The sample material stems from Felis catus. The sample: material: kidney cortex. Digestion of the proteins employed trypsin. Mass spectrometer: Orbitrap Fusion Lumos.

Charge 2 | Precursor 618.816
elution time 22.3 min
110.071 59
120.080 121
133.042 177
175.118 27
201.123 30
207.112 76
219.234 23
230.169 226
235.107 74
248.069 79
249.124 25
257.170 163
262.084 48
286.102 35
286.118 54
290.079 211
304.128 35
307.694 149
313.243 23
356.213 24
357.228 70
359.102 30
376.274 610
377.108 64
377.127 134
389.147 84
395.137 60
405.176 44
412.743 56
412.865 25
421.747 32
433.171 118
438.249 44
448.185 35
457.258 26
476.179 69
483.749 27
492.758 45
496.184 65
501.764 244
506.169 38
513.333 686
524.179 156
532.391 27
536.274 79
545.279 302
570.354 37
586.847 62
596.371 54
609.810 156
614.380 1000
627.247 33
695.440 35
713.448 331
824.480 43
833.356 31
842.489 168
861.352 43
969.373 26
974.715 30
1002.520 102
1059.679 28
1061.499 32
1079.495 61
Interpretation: FSC[Carbamidomethyl]EVTHK[TMT6plex] [secure, 99%]
Chemical formula: C51[13C]4H86N13[15N]O16S
Calculated monoisotopic mass: 1235.6171 Da
Cleavages seen: 7 of 7
Precursor neutral mass: 1235.617 Da
Stretches of unproven order: none
Ion assignments: y3 = 614.380, y2 = 513.333, y1 = 376.274, y4 = 713.448, y7 2+ = 545.279, y6 2+ = 501.764, tag ion = 230.169, internal C[Carbamidomethyl]E = 290.079, immonium C(cam) = 133.042, y5 = 842.489, b4 = 524.179, p-H2O 2+ = 609.810, b3-H2O = 377.127, immonium F = 120.080, y6 = 1002.520, internal C[Carbamidomethyl]EV = 389.147, y7-H2O 2+ = 536.274, internal SC[Carbamidomethyl] = 248.069, a2 = 207.112, b2 = 235.107, y4 2+ = 357.228, internal SC[Carbamidomethyl]EV = 476.179, a4 = 496.184, internal SC[Carbamidomethyl]E = 377.108, b3 = 395.137, immonium H = 110.071, y5-H2O 2+ = 412.743, y3-H2O = 596.371, internal C[Carbamidomethyl]E-CO = 262.084, y6-H2O 2+ = 492.758, y5-H2O = 824.480, b7 = 861.352, b4-H2O = 506.169, y4-H2O = 695.440, y5 2+ = 421.747, a7 = 833.356, internal VT = 201.123, internal SC[Carbamidomethyl]E-H2O = 359.102